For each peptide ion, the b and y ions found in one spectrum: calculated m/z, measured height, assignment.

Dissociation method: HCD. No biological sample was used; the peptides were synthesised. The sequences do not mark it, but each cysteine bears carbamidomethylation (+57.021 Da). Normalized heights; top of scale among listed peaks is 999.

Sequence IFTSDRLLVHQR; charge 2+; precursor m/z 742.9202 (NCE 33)
<peaks>
{175.119, 500} y1
{261.160, 150} b2
{303.178, 130} y2
{362.207, 40} b3
{440.236, 180} y3
{461.291, 999} y7 2+
{518.804, 50} y8 2+
{539.305, 110} y4
{562.320, 30} y9 2+
{591.835, 60} b10 2+
{612.844, 80} y10 2+
{652.389, 110} y5
{655.864, 90} b11 2+
{686.378, 80} y11 2+
{720.367, 90} b6
{765.473, 160} y6
{946.536, 60} b8
{1045.604, 230} b9
{1182.663, 180} b10
{1310.722, 170} b11
</peaks>

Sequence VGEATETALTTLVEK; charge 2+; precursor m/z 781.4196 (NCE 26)
<peaks>
{147.113, 120} y1
{157.097, 200} b2
{276.155, 250} y2
{286.140, 430} b3
{357.177, 470} b4
{375.224, 200} y3
{458.225, 150} b5
{488.308, 120} y4
{587.267, 180} b6
{589.356, 220} y5
{603.335, 30} y11 2+
{638.853, 40} y12 2+
{688.315, 90} b7
{690.403, 470} y6
{703.375, 60} y13 2+
{731.885, 80} y14 2+
{759.352, 120} b8
{803.487, 569} y7
{872.436, 90} b9
{874.524, 579} y8
{973.484, 60} b10
{975.572, 999} y9
{1074.531, 10} b11
{1104.615, 769} y10
{1187.615, 50} b12
{1205.662, 879} y11
{1276.699, 370} y12
{1286.684, 20} b13
{1405.742, 40} y13
{1415.726, 20} b14
{1462.764, 90} y14
</peaks>

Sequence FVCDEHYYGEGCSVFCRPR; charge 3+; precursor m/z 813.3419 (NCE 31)
<peaks>
{175.119, 160} y1
{247.144, 230} b2
{272.172, 180} y2
{407.175, 120} b3
{461.240, 60} y7 2+
{522.202, 50} b4
{569.766, 270} y9 2+
{634.287, 100} y10 2+
{651.244, 60} b5
{662.798, 270} y11 2+
{735.372, 70} y5
{744.330, 699} y12 2+
{788.303, 120} b6
{825.861, 909} y13 2+
{894.391, 669} y14 2+
{951.367, 120} b7
{958.912, 400} y15 2+
{1016.425, 290} y16 2+
{1096.441, 999} y17 2+
{1138.524, 70} y9
{1300.494, 50} b10
</peaks>

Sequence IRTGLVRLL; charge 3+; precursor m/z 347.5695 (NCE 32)
<peaks>
{132.102, 60} y1
{214.634, 20} b4 2+
{245.186, 60} y2
{270.192, 120} b2
{271.176, 30} b5 2+
{371.240, 60} b3
{398.761, 180} b7 2+
{401.287, 569} y3
{428.262, 719} b4
{464.309, 200} y8 2+
{500.355, 999} y4
{541.346, 210} b5
{613.440, 80} y5
{640.414, 40} b6
{670.461, 50} y6
{771.509, 20} y7
</peaks>

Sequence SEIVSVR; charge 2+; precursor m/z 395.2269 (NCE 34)
<peaks>
{175.119, 300} y1
{217.082, 579} b2
{274.187, 60} y2
{330.166, 50} b3
{361.219, 470} y3
{460.288, 839} y4
{573.372, 999} y5
{702.414, 50} y6
</peaks>

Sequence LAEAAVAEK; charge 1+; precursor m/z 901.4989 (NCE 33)
<peaks>
{147.113, 180} y1
{185.128, 220} b2
{276.155, 160} y2
{314.171, 350} b3
{347.193, 779} y3
{385.208, 559} b4
{446.261, 669} y4
{456.245, 999} b5
{517.298, 400} y5
{555.314, 569} b6
{588.335, 290} y6
{626.351, 290} b7
{717.378, 200} y7
{755.393, 70} b8
</peaks>

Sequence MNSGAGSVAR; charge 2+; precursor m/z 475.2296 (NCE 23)
<peaks>
{175.119, 30} y1
{246.091, 609} b2
{333.123, 140} b3
{345.224, 40} y3
{352.688, 40} y8 2+
{390.144, 20} b4
{409.709, 110} y9 2+
{432.257, 70} y4
{461.181, 60} b5
{489.278, 519} y5
{560.315, 200} y6
{617.337, 370} y7
{704.369, 999} y8
{818.411, 290} y9
</peaks>

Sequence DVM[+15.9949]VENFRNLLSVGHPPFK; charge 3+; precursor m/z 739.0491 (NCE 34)
<peaks>
{147.113, 80} y1
{215.103, 150} b2
{294.181, 40} y2
{341.687, 20} y6 2+
{362.138, 240} b3
{391.234, 140} y3
{434.737, 10} y8 2+
{461.206, 20} b4
{488.287, 999} y4
{491.279, 10} y9 2+
{561.256, 20} b9 2+
{617.798, 20} b10 2+
{625.346, 30} y5
{674.340, 10} b11 2+
{682.367, 70} y6
{682.893, 20} y12 2+
{756.428, 30} y13 2+
{781.436, 60} y7
{813.449, 80} y14 2+
{868.468, 190} y8
{877.970, 190} y15 2+
{927.505, 170} y16 2+
{961.483, 10} b17 2+
{981.552, 60} y9
{1001.022, 60} y17 2+
{1121.504, 30} b9
{1234.589, 30} b10
{1590.794, 10} b14
</peaks>

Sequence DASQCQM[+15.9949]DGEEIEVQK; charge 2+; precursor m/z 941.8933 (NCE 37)
<peaks>
{147.113, 425} y1
{187.071, 999} b2
{274.103, 223} b3
{275.171, 659} y2
{374.240, 765} y3
{402.162, 202} b4
{503.282, 819} y4
{562.193, 170} b5
{616.366, 414} y5
{745.409, 298} y6
{931.473, 361} y8
{1046.500, 319} y9
{1193.535, 149} y10
</peaks>

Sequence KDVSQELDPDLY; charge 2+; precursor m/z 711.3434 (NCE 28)
<peaks>
{182.081, 390} y1
{244.129, 20} b2
{295.165, 280} y2
{343.198, 100} b3
{410.192, 10} y3
{430.230, 40} b4
{458.225, 70} b8 2+
{506.751, 30} b9 2+
{507.245, 410} y4
{558.288, 90} b5
{564.264, 110} b10 2+
{620.806, 80} b11 2+
{622.272, 80} y5
{687.331, 140} b6
{800.415, 290} b7
{864.399, 10} y7
{915.442, 999} b8
{1012.495, 20} b9
{1127.521, 919} b10
{1240.606, 200} b11
</peaks>

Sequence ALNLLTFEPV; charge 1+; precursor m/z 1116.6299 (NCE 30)
<peaks>
{185.128, 70} b2
{215.139, 420} y2
{299.171, 999} b3
{412.255, 789} b4
{491.250, 150} y4
{525.340, 220} b5
{626.387, 160} b6
{902.498, 160} b8
</peaks>